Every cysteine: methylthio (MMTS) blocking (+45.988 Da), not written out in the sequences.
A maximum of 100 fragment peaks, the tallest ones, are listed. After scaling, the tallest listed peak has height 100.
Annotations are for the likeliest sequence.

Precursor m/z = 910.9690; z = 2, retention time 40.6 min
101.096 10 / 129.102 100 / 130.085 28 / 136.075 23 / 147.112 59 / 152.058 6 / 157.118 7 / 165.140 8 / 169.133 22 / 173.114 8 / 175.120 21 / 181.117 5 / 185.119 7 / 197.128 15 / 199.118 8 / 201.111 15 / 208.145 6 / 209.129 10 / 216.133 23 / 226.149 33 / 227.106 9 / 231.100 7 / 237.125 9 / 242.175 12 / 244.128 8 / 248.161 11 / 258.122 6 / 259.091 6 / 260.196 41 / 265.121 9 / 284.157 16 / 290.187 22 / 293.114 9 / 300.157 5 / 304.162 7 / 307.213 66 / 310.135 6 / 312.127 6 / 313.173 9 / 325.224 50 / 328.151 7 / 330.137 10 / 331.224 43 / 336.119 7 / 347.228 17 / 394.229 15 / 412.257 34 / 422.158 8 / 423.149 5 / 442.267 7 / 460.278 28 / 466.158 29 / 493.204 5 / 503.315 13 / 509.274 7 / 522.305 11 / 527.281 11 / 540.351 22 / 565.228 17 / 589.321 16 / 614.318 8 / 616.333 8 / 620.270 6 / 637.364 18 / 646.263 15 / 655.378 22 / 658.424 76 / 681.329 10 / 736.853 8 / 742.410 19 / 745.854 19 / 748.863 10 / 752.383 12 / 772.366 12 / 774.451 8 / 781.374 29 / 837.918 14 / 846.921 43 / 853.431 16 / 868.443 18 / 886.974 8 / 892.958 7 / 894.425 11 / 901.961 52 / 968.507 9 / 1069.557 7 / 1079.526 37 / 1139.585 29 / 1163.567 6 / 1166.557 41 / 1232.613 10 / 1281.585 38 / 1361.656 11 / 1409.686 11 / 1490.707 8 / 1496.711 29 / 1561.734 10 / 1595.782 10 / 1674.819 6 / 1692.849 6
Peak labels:
* 147.112 = y1
* 260.196 = y2
* 460.278 = y4
* 589.321 = y5
* 752.383 = y6
* 853.431 = y7
* 1079.526 = y9
* 1166.557 = y10
* 1281.585 = y11
* 1409.686 = y12
* 1496.711 = y13
* 748.863 = y13^2
* 1595.782 = y14
* 1692.849 = y15
* 846.921 = y15^2
* 325.224 = b3
* 412.257 = b4
* 540.351 = b5
* 655.378 = b6
* 742.410 = b7
* 968.507 = b9
* 1069.557 = b10
* 1232.613 = b11
* 1361.656 = b12
* 681.329 = b12^2
* 1490.707 = b13
* 745.854 = b13^2
* 1561.734 = b14
* 781.374 = b14^2
* 1674.819 = b15
* 837.918 = b15^2
* 129.102 = y1-H2O
* 130.085 = y1-NH3
* 442.267 = y4-H2O
* 208.145 = b2-H2O
* 209.129 = b2-NH3
* 307.213 = b3-H2O
* 637.364 = b6-H2O
* 736.853 = b13-H2O^2
* 772.366 = b14-H2O^2
* 901.961 = precursor-H2O^2
* 169.133 = PV-CO internal
* 197.128 = PV internal
* 216.133 = SK internal
* 231.100 = ET internal
* 237.125 = TY-CO internal
* 244.128 = KD internal
* 259.091 = EE internal
* 265.121 = TY internal
* 293.114 = YE internal
* 328.151 = PET internal
* 422.158 = YEE internal
* 527.281 = PVSKD internal
* 614.318 = PVSKDS internal
* 136.075 = immonium Y
Putative IDs:
* KPVSKDSPETYEEALK - confident, 99%
Formula: C80H129N19O29
Precursor mass error: +1.7 ppm
Intensity explained: 65%

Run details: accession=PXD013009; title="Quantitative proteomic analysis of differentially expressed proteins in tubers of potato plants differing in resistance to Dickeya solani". Organism of origin: Solanum tuberosum. Sample details: material: tuber tissue. The sample was digested using trypsin. Recorded on Q Exactive.